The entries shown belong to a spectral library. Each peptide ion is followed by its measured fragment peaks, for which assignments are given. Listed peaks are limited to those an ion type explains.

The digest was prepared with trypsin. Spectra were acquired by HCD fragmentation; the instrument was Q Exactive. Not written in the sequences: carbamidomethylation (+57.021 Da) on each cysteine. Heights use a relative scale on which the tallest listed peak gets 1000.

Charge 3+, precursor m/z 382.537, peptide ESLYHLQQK
[102.055 122] a1
[110.072 700] H immonium
[129.102 737] y1-H2O
[130.087 332] y1-NH3
[136.076 770] Y immonium
[147.113 362] y1
[199.071 152] b2-H2O
[223.155 130] internal HL-CO
[251.151 380] internal HL
[257.160 125] y2-H2O
[258.145 198] y2-NH3
[273.135 208] internal YH-CO
[275.171 153] y2
[301.129 596] internal YH
[327.190 1000] y5^2
[385.220 112] y3-H2O
[386.205 181] y3-NH3
[400.210 168] y6-NH3^2
[403.231 123] y3
[408.722 778] y6^2
[414.213 421] internal LYH
[465.267 180] y7^2
[516.315 597] y4
[653.373 353] y5
[816.431 206] y6
ID confidence: 0.99

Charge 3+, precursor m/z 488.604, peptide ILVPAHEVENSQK
[101.071 148] Q immonium
[110.072 405] H immonium
[129.103 951] y1-H2O
[130.086 218] y1-NH3
[147.113 351] y1
[199.180 1000] a2
[201.124 458] internal EV-CO
[227.176 516] b2
[229.118 182] internal EV
[306.157 158] internal PAH
[345.174 123] y3-NH3
[435.200 130] internal PAHE
[485.732 853] y8^2
[521.249 176] y9^2
[561.268 137] y10-NH3^2
[569.778 892] y10^2
[605.288 178] y5
[619.310 249] y11^2
[704.360 275] y6
[833.398 373] y7
[970.458 237] y8
[1041.485 164] y9
[1138.537 140] y10
ID confidence: 0.90

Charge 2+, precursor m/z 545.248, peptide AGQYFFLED
[101.071 404] a2
[102.055 280] E immonium
[116.035 100] y1-H2O
[120.081 645] F immonium
[129.066 98] b2
[134.045 607] y1
[136.076 92] Y immonium
[229.129 61] a3
[245.077 1000] y2-H2O
[257.124 357] b3
[263.089 238] y2
[420.189 99] b4
[567.256 130] b5
[714.311 87] b6
ID confidence: 0.99

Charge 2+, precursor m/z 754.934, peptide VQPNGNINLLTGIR
[175.120 88] y1
[184.108 53] internal PN-CO
[211.107 178] b2-NH3
[212.103 151] internal PN
[228.134 317] b2
[269.124 62] internal PNG
[345.225 86] y3
[383.168 93] internal PNGN
[446.270 161] y4
[468.255 38] a5
[479.220 38] b5-NH3
[496.255 51] b5
[559.356 139] y5
[593.267 36] b6-NH3
[610.296 28] b6
[632.362 68] y12-H2O^2
[632.858 101] y12-NH3^2
[641.367 287] y12^2
[641.868 309] y12^2 isotope
[672.436 130] y6
[696.385 56] y13-H2O^2
[786.485 367] y7
[899.566 116] y8
[1013.614 54] y9
[1070.629 293] y10
[1184.674 198] y11
[1264.693 97] y12-NH3
[1281.727 1000] y12
ID confidence: 0.99

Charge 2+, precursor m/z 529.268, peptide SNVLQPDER
[101.071 41] Q immonium
[174.088 62] a2
[175.119 104] y1
[185.055 98] b2-NH3
[202.082 1000] b2
[213.158 39] internal VL
[242.150 42] internal LQ
[284.127 52] b3-NH3
[301.151 352] b3
[304.161 588] y2
[414.235 57] b4
[419.186 46] y3
[499.213 59] y4-NH3
[516.243 493] y4
[626.284 50] y5-H2O
[627.276 131] y5-NH3
[644.303 244] y5
[757.384 632] y6
[856.448 168] y7
ID confidence: 0.99